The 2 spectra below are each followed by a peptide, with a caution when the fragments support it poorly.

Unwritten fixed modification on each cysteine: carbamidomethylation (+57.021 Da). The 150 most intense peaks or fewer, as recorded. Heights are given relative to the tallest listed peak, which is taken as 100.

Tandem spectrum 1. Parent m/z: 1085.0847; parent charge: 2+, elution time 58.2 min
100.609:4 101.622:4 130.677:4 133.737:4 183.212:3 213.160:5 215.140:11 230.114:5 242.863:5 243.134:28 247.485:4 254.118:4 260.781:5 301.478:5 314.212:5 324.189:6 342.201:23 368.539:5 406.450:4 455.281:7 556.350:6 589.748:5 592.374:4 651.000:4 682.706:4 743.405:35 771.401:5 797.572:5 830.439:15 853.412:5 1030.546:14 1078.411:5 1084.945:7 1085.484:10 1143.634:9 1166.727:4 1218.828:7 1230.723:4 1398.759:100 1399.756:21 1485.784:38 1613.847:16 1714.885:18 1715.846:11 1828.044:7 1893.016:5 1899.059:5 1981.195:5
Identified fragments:
213.16 → int(IV)
215.14 → a2
230.11 → int(TQ)
243.13 → b2
314.21 → a3
324.19 → b3-H2O
342.20 → b3
455.28 → b4
743.41 → y7
830.44 → y8
1030.55 → y10
1143.63 → y11
1398.76 → y14
1399.76 → y14 M+1
1485.78 → y15
1613.85 → y16
1714.89 → y17
What it could be:
- EIVLTQSPGTLSLSPGERATL	90%

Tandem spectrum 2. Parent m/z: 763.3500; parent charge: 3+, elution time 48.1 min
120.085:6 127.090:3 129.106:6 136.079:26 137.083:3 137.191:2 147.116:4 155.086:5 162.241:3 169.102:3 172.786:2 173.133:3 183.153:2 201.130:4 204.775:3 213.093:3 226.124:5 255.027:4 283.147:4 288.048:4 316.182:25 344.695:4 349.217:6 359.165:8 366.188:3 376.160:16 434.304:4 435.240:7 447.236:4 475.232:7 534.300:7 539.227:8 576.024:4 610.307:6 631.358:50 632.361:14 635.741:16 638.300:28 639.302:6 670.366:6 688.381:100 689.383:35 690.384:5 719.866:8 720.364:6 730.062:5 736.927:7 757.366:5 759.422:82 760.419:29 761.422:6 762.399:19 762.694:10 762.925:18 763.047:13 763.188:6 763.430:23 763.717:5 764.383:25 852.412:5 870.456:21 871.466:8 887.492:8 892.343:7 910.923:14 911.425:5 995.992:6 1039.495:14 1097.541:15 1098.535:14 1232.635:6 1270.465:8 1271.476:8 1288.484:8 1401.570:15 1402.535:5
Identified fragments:
757.37 → precursor-H2O^3
1271.48 → b11-NH3
What it could be:
- (-17.03)-QGDRMEGQRCSLQAGPGQTTK	60%

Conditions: The sample analysed here came from Homo sapiens. Ions fragmented via HCD.